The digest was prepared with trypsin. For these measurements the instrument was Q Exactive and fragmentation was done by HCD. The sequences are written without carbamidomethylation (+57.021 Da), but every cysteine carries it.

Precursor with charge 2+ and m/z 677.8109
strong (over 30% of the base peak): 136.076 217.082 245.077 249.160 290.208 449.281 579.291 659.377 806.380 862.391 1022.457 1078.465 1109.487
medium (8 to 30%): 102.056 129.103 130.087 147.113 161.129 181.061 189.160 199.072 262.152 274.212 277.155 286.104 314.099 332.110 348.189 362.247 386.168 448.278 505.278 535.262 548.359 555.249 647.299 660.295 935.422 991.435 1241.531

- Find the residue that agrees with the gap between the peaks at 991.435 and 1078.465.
  That is a gap of 87.030, so it matches serine (S) (residue mass 87.032).

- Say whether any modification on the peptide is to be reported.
  No reportable modification.

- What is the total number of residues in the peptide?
  Residue count: 11.

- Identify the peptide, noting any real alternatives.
  LYSESQDEQQK (prob. 99%)

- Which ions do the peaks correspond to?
  y1+ at 147.113; y5+ at 647.299; y7+ at 862.391; y8+ at 991.435; y9+ at 1078.465; y10+ at 1241.531; b2+ at 277.155; y1-H2O+ at 129.103; y1-NH3+ at 130.087; a2+ at 249.160; int(EQQ) at 386.168; immonium E at 102.056; immonium Y at 136.076
Another precursor seems to contribute: DESSEFSSHSNK, charge 2, m/z 677.28; its peaks: b2+ at 245.077; b3+ at 332.110; y3+ at 348.189; y7+ at 806.380; y8+ at 935.422; y9+ at 1022.457; y10+ at 1109.487